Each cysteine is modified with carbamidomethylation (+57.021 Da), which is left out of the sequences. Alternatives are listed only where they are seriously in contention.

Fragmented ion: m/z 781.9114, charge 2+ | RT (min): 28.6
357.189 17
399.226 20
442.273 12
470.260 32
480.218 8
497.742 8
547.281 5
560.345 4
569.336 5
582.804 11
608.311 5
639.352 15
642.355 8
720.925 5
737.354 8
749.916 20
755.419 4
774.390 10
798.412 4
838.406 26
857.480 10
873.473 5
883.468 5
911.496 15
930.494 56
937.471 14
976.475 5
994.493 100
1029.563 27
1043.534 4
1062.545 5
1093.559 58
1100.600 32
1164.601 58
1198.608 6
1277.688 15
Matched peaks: y4 (480.218); y5 (608.311); y6 (737.354); y7 (838.406); y8 (937.471); y9 (994.493); y9++ (497.742); y10 (1093.559); y10++ (547.281); y11 (1164.601); y11++ (582.804); y12 (1277.688); y12++ (639.352); b4 (399.226); b5 (470.260); b6 (569.336); y8-CH4SO (873.473); y9-CH4SO (930.494); y9-H2O (976.475); y10-CH4SO (1029.563); y11-CH4SO (1100.600); prec-CH4SO++ (749.916)
Sequence: GDILAVGVTEKDM[+15.9949]AK - high
Precursor mass error: +3.9 ppm
Bond coverage: 9 of 14
Precursor neutral mass: 1561.808 Da
Order not shown by the fragments: G1-I3, D12-K15

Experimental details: The sample is from Arabidopsis thaliana. Conditions of this sample: strain: Col-0; time: 2.5 weeks growth; medium: soil, 16 hour photoperiod. Digestion of the proteins employed trypsin. The measurements were made on Q Exactive.